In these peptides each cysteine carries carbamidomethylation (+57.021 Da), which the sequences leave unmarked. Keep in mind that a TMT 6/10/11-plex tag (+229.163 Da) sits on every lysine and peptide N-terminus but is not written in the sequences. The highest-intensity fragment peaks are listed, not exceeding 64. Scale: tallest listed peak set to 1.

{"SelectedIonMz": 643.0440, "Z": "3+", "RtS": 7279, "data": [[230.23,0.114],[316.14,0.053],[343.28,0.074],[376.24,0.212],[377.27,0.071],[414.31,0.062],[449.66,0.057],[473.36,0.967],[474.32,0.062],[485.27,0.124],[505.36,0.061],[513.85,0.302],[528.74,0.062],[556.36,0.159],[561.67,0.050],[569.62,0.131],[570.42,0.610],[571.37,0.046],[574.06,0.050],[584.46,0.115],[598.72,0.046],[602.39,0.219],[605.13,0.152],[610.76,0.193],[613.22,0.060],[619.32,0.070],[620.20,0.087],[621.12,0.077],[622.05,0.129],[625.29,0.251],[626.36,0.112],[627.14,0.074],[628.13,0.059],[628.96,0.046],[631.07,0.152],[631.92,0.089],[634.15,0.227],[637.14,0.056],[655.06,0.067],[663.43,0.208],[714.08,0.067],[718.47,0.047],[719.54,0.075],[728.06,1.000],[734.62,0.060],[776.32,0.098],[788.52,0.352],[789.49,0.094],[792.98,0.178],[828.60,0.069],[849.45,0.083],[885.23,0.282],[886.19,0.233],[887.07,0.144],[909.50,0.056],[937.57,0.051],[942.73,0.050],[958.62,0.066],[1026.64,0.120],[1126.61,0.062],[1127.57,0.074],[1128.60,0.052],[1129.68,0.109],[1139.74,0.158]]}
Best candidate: RLDVNAAGIWEPK
Match confidence: secure, 99%
Molecular formula: C82[13C]8H145N21[15N]2O23 | Calculated mass: 1926.1093 Da | Error: +0.5 ppm | Protein: THAP domain-containing protein 6 (THAP6, Q8TBB0) | Location: 44-56 | Organism: Homo sapiens
Annotation:
b11 2+ 728.06
y2 473.36
b9 2+ 570.42
y4 788.52
b8 2+ 513.85
y3 602.39
y1 376.24
b10 2+ 663.43
b9 1139.74
b7 2+ 485.27
b8 1026.64
y3-H2O 584.46
b12 2+ 776.32
y4 isotope 789.49
y1 isotope 377.27
y6 958.62
y2 isotope 474.32
b5 2+ 414.31

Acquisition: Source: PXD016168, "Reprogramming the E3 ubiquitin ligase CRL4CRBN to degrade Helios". Sampled organism(s): Homo sapiens. Conditions of this sample: run type: fraction series; strain: Jurkat; material: cells; health: T-cell acute lymphoblastic leukemia cell line; time: 4 hours; tmt channels: vehicle (DMSO) x3, ALV1 1 µM, ALV2 1 µM; fraction: 14. Cleavage enzyme: trypsin. Spectra were recorded on Orbitrap Fusion Lumos using CID fragmentation. Fragments were measured at unit resolution, so match them within 0.5 m/z.